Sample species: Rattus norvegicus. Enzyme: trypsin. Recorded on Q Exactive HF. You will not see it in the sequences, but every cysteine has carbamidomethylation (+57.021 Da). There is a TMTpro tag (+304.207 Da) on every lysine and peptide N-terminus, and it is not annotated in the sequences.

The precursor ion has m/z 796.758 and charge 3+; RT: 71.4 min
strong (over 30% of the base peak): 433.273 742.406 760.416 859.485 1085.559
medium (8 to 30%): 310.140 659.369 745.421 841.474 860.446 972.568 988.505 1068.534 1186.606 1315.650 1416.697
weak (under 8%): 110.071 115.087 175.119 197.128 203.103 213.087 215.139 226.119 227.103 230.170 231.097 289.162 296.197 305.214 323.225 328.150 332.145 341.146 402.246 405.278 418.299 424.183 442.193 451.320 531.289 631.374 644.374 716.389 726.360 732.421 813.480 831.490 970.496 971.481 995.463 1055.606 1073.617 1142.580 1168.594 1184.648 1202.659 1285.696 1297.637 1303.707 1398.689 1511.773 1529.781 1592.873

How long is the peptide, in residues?
Its length is 18 residues.

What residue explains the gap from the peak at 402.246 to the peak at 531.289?
The difference is 129.043, which corresponds to glutamate (E), residue mass 129.043.

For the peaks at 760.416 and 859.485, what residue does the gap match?
The separation is 99.069, consistent with valine (V) at residue mass 99.068.

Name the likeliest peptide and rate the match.
QPETVLTETPQDTIELNR
Estimated confidence: 99%

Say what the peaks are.
y1	175.119
y2	289.162
y3	402.246
y4	531.289
y5	644.374
y6	745.421
y7	860.446
y8	988.505
y9	1085.559
y10	1186.606
y11	1315.650
y12	1416.697
y13	1529.781
b1	433.273
b3	659.369
b4	760.416
b5	859.485
b6	972.568
b7	1073.617
b8	1202.659
b9	1303.707
y8-H2O	970.496
y8-NH3	971.481
y9-NH3	1068.534
y10-H2O	1168.594
y11-H2O	1297.637
y12-H2O	1398.689
b4-H2O	742.406
b5-H2O	841.474
b7-H2O	1055.606
b8-H2O	1184.648
b9-H2O	1285.696
a1	405.278
a3	631.374
a4	732.421
a5	831.490
int LT-H2O	197.128
int ET-CO	203.103
int ET-H2O	213.087
int LT	215.139
int PQ	226.119
int PE	227.103
int ET	231.097
int PET-H2O	310.140
int PET	328.150
int TET	332.145
int PQD	341.146
int TPQD	442.193
whole tag	305.214

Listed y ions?
y1, y2, y3, y4, y5, y6, y7, y8, y9, y10, y11, y12 and y13.

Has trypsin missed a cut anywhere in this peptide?
There are none.

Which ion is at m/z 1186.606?
You are looking at y10 at m/z 1186.606, which corresponds to the last 10 residues (TPQDTIELNR), charge 1+.